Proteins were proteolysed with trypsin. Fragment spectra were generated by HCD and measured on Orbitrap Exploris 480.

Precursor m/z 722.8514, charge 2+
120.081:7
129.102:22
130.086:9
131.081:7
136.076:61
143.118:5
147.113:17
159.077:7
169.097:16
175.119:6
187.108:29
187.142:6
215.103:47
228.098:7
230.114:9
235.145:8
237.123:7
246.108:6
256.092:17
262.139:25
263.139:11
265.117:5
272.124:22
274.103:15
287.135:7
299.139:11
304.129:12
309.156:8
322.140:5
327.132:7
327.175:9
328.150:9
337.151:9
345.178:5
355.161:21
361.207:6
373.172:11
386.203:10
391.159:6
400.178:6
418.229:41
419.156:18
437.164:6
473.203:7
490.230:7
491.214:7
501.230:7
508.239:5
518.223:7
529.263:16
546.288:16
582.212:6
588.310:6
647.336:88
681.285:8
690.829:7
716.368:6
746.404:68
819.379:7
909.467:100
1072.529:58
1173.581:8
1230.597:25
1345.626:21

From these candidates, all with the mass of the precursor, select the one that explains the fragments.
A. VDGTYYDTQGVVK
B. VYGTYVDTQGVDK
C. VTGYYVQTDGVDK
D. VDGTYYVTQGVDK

Selected: D, VDGTYYVTQGVDK.

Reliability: 99%
Interpreted peaks: 129.102 [y1-18] | 130.086 [y1-17] | 131.081 [internal-GT-28] | 136.076 [imm(Y)] | 147.113 [y1] | 159.077 [internal-GT] | 187.108 [a2] | 215.103 [b2] | 230.114 [internal-TQ] | 235.145 [internal-YV-28] | 237.123 [internal-TY-28] | 256.092 [internal-DGT-18] | 262.139 [y2] | 263.139 [internal-YV] | 265.117 [internal-TY] | 272.124 [b3] | 274.103 [internal-DGT] | 287.135 [internal-TQG] | 299.139 [internal-YY-28] | 304.129 [internal-GTY-18] | 322.140 [internal-GTY] | 327.132 [internal-YY] | 345.178 [a4] | 355.161 [b4-18] | 361.207 [y3] | 373.172 [b4] | 386.203 [internal-VTQG] | 418.229 [y4] | 437.164 [internal-DGTY] | 518.223 [b5-18] | 529.263 [y5-17] | 546.288 [y5] | 647.336 [y6] | 681.285 [b6-18] | 746.404 [y7] | 909.467 [y8] | 1072.529 [y9] | 1173.581 [y10] | 1230.597 [y11] | 1345.626 [y12]